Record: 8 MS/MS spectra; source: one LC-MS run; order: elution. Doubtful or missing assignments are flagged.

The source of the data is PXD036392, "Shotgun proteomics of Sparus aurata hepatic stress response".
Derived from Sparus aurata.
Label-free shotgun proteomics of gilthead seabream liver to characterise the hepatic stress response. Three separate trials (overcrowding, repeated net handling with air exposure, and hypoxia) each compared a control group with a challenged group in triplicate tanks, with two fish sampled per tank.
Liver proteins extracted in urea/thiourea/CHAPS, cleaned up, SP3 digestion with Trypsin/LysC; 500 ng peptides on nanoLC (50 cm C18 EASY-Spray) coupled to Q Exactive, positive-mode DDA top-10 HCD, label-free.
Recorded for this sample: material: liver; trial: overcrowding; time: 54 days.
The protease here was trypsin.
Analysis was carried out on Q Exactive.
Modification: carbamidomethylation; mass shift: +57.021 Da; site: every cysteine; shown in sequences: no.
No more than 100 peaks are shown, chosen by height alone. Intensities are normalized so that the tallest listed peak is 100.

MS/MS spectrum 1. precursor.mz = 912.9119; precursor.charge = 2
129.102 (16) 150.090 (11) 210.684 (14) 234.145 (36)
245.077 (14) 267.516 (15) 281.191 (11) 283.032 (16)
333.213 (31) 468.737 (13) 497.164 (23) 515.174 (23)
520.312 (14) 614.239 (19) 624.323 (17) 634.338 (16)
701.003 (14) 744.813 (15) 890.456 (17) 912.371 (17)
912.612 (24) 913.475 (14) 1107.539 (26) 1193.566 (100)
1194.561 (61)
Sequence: EDSNSVSTDQQDSVVSK (confidence 90%)
Formula: C71H117N21O35 | Theoretical neutral mass: 1823.8021 Da | Explained intensity: 58% | Backbone bonds with an ion: 6 of 16 | Order taken from the database: E1-D2, S3-V6, S7-D9, D12-V14, S16-K17
Peak identities: y1-H2O 129.102, y2 234.145, b2 245.077, y3 333.213, b5-H2O 515.174, b6-H2O 614.239, y6 634.338, y8 890.456, y11 1193.566, y11 iso1 1194.561

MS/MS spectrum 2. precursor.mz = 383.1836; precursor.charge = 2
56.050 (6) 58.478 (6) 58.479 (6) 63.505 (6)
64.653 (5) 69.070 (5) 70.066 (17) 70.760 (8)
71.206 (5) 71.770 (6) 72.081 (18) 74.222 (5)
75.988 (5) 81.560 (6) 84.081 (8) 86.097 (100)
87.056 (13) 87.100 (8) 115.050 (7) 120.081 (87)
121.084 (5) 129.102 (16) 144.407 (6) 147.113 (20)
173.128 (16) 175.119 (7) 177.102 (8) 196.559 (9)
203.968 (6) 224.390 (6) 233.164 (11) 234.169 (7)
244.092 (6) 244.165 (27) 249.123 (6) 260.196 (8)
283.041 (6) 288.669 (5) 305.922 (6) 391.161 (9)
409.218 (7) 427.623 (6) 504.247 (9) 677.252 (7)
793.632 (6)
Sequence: GGFEMPK (confidence 98%)
Formula: C34H52N8O10S | Theoretical neutral mass: 764.3527 Da | Explained intensity: 40% | Backbone bonds with an ion: 5 of 6 | Order taken from the database: none
Peak identities: P immonium 70.066, K-NH3 immonium 84.081, a2 87.056, b2 115.050, F immonium 120.081, F immonium iso1 121.084, y1-H2O 129.102, y1 147.113, y2 244.165, b4 391.161, y4 504.247

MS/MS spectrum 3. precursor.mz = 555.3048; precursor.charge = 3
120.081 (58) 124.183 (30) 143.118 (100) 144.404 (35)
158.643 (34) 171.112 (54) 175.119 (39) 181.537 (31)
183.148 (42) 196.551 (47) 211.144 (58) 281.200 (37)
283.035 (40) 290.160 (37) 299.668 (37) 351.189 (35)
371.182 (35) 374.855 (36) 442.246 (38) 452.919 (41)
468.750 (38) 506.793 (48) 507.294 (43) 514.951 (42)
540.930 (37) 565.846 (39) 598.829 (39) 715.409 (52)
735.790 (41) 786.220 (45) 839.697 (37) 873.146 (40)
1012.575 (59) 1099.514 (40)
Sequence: GIEPSPAPLSPSDIKR (confidence 90%)
Formula: C73H122N20O24 | Theoretical neutral mass: 1662.8941 Da | Explained intensity: 27% | Backbone bonds with an ion: 4 of 15 | Order taken from the database: G1-I2, E3-A7, P8-S10, P11-K15
Peak identities: a2 143.118, b2 171.112, y1 175.119, y9++ 506.793, y9++ iso1 507.294, y6 715.409, y9 1012.575

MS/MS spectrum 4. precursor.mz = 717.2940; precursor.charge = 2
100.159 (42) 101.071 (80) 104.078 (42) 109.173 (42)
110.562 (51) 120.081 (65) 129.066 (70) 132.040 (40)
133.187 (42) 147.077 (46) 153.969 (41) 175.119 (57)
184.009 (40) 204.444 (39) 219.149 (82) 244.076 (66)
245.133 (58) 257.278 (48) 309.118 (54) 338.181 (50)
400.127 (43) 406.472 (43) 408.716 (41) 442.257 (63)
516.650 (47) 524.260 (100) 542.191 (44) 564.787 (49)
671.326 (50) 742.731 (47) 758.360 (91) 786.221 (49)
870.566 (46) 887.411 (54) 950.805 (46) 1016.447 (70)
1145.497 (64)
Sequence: ECQEESFWYR (confidence 99%)
Formula: C63H84N16O21S | Theoretical neutral mass: 1432.5718 Da | Explained intensity: 33% | Backbone bonds with an ion: 7 of 9 | Order taken from the database: E1-Q3
Peak identities: Q immonium 101.071, F immonium 120.081, y1 175.119, y2 338.181, b3-H2O 400.127, y3 524.260, y4 671.326, y5 758.360, y6 887.411, y7 1016.447

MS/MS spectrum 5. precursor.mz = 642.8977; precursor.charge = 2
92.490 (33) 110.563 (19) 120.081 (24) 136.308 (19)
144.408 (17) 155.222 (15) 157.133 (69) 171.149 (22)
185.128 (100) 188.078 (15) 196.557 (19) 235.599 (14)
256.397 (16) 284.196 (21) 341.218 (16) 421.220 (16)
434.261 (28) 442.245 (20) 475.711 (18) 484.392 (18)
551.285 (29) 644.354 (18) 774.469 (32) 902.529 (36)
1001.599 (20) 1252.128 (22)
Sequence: LAVVQLQVTSVK (confidence 90%)
Formula: C58H105N15O17 | Theoretical neutral mass: 1283.7813 Da | Explained intensity: 48% | Backbone bonds with an ion: 5 of 11 | Order taken from the database: L1-A2, L6-V8, T9-K12
Peak identities: a2 157.133, b2 185.128, b3 284.196, internal-VQL 341.218, y4 434.261, y7 774.469, y8 902.529, y9 1001.599

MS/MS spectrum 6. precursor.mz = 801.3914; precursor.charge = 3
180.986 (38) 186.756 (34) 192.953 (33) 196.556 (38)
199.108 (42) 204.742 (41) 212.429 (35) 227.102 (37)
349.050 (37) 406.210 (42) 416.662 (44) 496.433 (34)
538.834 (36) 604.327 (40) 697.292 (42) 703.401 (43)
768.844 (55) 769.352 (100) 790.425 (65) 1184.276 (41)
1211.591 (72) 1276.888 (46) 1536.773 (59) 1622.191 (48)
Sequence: GLPEGFEHPNIGSNYSVQTVEK (confidence 60%); else another sequence or form (confidence 40%)
Peak identities: y5 604.327, y6 703.401, y7 790.425, y11 1211.591

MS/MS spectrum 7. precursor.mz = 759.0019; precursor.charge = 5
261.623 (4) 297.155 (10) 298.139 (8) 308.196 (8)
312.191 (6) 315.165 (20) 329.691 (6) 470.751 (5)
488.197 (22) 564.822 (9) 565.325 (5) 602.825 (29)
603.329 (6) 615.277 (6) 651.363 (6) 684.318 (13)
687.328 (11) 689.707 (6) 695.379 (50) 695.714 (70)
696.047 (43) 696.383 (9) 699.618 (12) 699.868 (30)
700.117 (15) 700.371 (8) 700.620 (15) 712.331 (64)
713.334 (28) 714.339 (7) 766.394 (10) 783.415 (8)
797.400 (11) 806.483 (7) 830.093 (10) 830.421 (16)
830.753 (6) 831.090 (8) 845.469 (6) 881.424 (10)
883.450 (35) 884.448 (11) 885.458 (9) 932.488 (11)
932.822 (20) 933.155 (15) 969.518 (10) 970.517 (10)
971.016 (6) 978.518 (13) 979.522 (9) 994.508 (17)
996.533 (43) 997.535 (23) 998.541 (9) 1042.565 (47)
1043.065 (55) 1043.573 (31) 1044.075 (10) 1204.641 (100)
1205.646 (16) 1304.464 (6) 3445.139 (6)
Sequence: AKPSSTDPVIPPITMGDPPIGFRDVLLRDGPEGFAK (confidence 60%); else another sequence or form (confidence 40%)
Peak identities: internal-IPP 308.196, internal-PIT 312.191, internal-PSSTD 488.197, internal-PITMGD 615.277, y12++ 651.363, b7 687.328, y19+++ 695.379, y19+++ iso1 695.714, y19+++ iso2 696.047, y19+++ iso3 696.383, y13-H2O++ 699.868, y13-H2O++ iso1 700.371, y23+++ 830.093, y23+++ iso1 830.421, y23+++ iso2 830.753, y23+++ iso3 831.090, b9 883.450, b9 iso1 884.448, b9 iso2 885.458, y26+++ 932.488, y26+++ iso1 932.822, y26+++ iso2 933.155, b10-H2O 978.518, b10-H2O iso1 979.522, b10 996.533, b10 iso1 997.535, b10 iso2 998.541, y19++ 1042.565, y19++ iso1 1043.065, y19++ iso2 1043.573, y19++ iso3 1044.075

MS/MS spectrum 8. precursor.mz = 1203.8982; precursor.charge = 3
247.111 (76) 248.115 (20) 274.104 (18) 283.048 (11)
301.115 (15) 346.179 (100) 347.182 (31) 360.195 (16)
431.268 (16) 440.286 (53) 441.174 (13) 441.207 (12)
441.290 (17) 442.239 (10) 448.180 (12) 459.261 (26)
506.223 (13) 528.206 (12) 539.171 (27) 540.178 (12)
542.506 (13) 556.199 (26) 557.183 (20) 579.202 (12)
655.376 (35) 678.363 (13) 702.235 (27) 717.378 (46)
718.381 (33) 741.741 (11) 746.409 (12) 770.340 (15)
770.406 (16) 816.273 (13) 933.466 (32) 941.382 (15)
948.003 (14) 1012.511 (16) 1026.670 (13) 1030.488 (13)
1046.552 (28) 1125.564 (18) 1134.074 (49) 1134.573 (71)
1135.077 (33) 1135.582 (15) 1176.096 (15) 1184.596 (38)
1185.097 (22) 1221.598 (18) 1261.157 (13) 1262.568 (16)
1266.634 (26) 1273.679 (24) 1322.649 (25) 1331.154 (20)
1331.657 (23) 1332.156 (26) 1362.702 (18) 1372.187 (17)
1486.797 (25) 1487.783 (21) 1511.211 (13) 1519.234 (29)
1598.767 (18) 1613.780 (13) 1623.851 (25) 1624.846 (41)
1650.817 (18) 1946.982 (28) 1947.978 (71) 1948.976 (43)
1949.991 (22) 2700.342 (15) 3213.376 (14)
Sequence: DNADGTYNVEYTPFENGVHNVQVLYDNTPVPK (confidence 90%)
Formula: C160H233N41O55 | Theoretical neutral mass: 3608.6696 Da | Explained intensity: 44% | Backbone bonds with an ion: 11 of 31 | Order taken from the database: D1-A3, D4-Y11, P13-V18, N20-V21, Q22-V23, N27-T28, P29-K32
Peak identities: internal-DGT 274.104, b3 301.115, internal-TPF 346.179, internal-TPF iso1 347.182, y4 440.286, y4 iso1 441.290, internal-FENG 448.180, internal-YNVE 506.223, b6-H2O 556.199, b6-NH3 557.183, y6 655.376, y12-NH3++ 678.363, y7 770.406, y8 933.466, y9 1046.552, y20-NH3++ 1125.564, y20++ 1134.074, y20++ iso1 1134.573, y20++ iso2 1135.077, y20++ iso3 1135.582, y21-NH3++ 1176.096, y21++ 1184.596, y21++ iso1 1185.097, y11 1273.679, y13 1486.797, y14 1623.851, y14 iso1 1624.846